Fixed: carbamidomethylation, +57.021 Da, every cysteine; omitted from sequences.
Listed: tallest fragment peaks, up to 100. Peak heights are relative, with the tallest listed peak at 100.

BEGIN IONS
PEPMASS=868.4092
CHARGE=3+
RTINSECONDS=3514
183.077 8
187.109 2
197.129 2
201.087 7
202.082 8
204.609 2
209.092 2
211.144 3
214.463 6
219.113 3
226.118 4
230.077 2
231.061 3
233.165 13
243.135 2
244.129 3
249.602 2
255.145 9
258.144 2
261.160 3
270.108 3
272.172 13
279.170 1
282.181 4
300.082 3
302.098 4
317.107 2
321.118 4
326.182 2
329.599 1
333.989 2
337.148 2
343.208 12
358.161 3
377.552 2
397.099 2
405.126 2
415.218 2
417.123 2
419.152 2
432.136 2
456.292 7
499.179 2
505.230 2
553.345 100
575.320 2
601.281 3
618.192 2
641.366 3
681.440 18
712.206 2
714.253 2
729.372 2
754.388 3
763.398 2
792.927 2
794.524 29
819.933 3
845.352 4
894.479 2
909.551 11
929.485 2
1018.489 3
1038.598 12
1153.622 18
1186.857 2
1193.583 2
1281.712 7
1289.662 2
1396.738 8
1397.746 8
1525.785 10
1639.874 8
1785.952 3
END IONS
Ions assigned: {"y2 +PR": 272.172, "y3 +A": 343.208, "y4 +I": 456.292, "y5 +P": 553.345, "y6 +K": 681.440, "y7 +I": 794.524, "y8 +D": 909.551, "y9 +E": 1038.598, "y10 +D": 1153.622, "y11 +K": 1281.712, "y11^2": 641.366, "y12 +D": 1396.738, "y13 +E": 1525.785, "y13^2": 763.398, "y14^2 +L": 819.933, "y15 +F": 1785.952, "b2 +EA": 201.087, "y2-NH3": 255.145, "y3-NH3": 326.182, "y13-H2O^2": 754.388, "b2-H2O": 183.077, "b3-H2O": 270.108, "b5-H2O": 499.179, "int SN": 202.082, "int PI": 211.144, "int AF": 219.113, "int ND": 230.077, "int DD": 231.061, "int FL-CO": 233.165, "int LE": 243.135, "int DK": 244.129, "int FL": 261.160, "int PIA": 282.181, "int DDA": 302.098, "int SND": 317.107, "int LED": 358.161, "int DDDA": 417.123, "int SNDD": 432.136, "int FLED": 505.230, "y12 iso1": 1397.746}
Match: EASNDDDAFLEDKDEDIKPIAPR
Match confidence: 99%
Modifications: none | Monoisotopic mass: 2602.2035 Da | Mass error: +0.9 ppm | Matched intensity: 81% | Bond coverage: 15 of 22 | From protein: Importin subunit beta-2 (KAP104, P38217) | Organism: Saccharomyces cerevisiae | Peptide ends: one end was not made by the enzyme | Residues whose order the peaks leave open: E1-A2, S3-A8, P22-R23

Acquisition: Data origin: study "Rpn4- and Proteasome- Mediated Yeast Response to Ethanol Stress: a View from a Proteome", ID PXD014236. Source organism: Saccharomyces cerevisiae. Sample details: medium: YPD. Enzyme: trypsin. Spectra were acquired on Q Exactive HF.